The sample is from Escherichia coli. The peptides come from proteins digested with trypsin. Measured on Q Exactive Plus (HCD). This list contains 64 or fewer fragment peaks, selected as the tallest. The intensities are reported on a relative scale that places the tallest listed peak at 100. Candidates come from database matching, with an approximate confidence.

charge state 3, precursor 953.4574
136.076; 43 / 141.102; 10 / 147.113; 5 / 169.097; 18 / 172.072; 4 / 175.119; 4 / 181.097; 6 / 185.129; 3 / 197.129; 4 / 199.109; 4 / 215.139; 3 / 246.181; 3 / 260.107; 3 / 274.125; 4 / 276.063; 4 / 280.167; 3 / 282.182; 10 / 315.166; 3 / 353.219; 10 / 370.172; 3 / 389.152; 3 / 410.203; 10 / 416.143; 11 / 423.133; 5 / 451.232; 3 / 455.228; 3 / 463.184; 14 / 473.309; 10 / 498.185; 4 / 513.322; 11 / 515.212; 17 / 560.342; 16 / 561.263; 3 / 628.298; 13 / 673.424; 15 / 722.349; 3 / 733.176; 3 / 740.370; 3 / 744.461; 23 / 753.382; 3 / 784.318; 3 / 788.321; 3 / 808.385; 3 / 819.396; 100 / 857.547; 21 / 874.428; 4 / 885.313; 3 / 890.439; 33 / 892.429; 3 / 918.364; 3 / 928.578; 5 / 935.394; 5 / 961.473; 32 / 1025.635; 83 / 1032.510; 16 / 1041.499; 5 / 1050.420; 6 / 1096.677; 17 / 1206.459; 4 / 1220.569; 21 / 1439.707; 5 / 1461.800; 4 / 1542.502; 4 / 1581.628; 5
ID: NGDEVIC(+57.02)FDPSYDSYAPAIALSGGIVK (99%)
PTMs: carbamidomethylation on C7; Monoisotopic mass: 2857.3480 Da; Share of listed intensity explained: 57%; Backbone bonds with an ion: 18 of 26; From protein: Methionine aminotransferase (ybdL, P77806); Organism: Escherichia coli; Residues whose order the peaks leave open: N1-G2, D3-E4, P10-Y12, D13-Y15, G23-I25
Assignments: Y immonium (136.076), internal-AP-CO (141.102), y1 (147.113), internal-AP (169.097), b2 (172.072), internal-AI (185.129), y2 (246.181), internal-IC(+57.02) (274.125), internal-PAI (282.182), internal-LSGG (315.166), internal-APAI (353.219), b4 (416.143), internal-C(+57.02)FD (423.133), internal-DPSY (463.184), y5 (473.309), b5-NH3 (498.185), y11 2+ (513.322), b5 (515.212), y6 (560.342), b6 (628.298), y7 (673.424), y8 (744.461), b7 (788.321), y9 (857.547), b8-NH3 (918.364), y10 (928.578), b8 (935.394), y11 (1025.635), b9 (1050.420), y12 (1096.677), y15 (1461.800), b14-H2O (1581.628)